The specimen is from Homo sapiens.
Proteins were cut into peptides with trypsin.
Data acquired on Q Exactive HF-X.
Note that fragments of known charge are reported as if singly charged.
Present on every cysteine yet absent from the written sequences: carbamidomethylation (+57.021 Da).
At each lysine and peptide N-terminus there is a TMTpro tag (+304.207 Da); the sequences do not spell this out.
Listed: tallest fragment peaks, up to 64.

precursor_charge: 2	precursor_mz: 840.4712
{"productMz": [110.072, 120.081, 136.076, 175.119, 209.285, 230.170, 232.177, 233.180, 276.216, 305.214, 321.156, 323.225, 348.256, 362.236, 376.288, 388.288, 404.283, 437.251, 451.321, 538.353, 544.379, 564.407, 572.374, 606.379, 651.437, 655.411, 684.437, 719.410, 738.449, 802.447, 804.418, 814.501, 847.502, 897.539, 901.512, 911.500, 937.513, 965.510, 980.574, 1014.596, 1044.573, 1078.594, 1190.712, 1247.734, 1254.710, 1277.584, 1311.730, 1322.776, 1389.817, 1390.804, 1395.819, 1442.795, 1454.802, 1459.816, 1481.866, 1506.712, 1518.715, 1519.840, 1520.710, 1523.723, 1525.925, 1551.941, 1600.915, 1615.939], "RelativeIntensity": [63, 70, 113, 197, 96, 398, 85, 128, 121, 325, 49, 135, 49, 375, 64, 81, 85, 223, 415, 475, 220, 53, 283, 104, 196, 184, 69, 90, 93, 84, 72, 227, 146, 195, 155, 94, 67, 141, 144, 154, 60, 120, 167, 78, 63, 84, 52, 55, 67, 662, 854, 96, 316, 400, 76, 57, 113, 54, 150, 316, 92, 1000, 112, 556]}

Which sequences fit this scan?
GPLM[+15.9949]M[+15.9949]YISK
Reliability: confident

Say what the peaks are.
y1+ at 451.321 | y2+ at 538.353 | y3+ at 651.437 | y4+ at 814.501 | b1+ at 362.236 | b3+ at 572.374 | b4+ at 719.410 | y5-CH4SO+ at 897.539 | y6-CH4SO+ at 1044.573 | y8-CH4SO+ at 1254.710 | b4-CH4SO+ at 655.411 | b5-CH4SO+ at 802.447 | b6-CH4SO+ at 965.510 | b7-CH4SO+ at 1078.594 | a3+ at 544.379 | imm. Y at 136.076 | cleaved tag at 305.214

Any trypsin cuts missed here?
None.

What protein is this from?
Elongation factor 2 (EEF2, P13639), residues 392 to 400.

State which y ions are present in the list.
y1, y2, y3 and y4.

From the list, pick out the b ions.
b1, b3 and b4.